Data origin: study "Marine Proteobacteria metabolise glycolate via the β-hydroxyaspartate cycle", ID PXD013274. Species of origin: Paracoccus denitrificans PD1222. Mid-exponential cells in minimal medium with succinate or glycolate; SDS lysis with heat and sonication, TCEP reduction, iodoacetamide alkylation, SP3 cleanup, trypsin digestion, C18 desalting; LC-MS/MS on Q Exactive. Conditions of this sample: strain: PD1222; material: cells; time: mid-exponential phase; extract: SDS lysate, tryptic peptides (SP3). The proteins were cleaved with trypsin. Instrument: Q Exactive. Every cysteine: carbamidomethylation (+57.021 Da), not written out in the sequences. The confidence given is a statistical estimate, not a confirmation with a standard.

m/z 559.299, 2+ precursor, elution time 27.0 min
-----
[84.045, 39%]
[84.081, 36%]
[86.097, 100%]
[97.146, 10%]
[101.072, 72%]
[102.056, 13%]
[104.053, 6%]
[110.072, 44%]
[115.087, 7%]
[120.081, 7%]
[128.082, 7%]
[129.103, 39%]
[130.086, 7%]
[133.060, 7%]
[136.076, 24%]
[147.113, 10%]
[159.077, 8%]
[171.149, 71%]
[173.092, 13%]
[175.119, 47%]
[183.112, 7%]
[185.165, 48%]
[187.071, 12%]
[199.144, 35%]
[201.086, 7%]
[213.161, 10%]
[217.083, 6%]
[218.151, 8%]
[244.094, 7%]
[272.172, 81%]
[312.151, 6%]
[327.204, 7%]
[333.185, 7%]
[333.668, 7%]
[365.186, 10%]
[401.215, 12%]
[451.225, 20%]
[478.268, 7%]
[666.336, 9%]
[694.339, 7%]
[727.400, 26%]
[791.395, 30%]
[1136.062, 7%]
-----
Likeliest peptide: VVQPSELM[+15.9949]AK
Assignment confidence: secure, 99%
Modified residues: oxidation on M8 | Explained intensity: 58% | Bonds covered: 7 of 9 | Order not fixed by the main ion series: S5-E6
Fragment annotation: 84.05: immonium E-H2O, 84.08: immonium K-NH3, 86.10: immonium L/I, 101.07: immonium Q, 102.06: immonium E, 104.05: immonium M, 129.10: y1-H2O, 130.09: y1-NH3, 147.11: y1, 171.15: a2, 199.14: b2, 218.15: y2, 327.20: b3, 365.19: y3, 451.23: y8-H2O(2+), 478.27: y4, 694.34: y6, 727.40: y7-CH4SO, 791.40: y7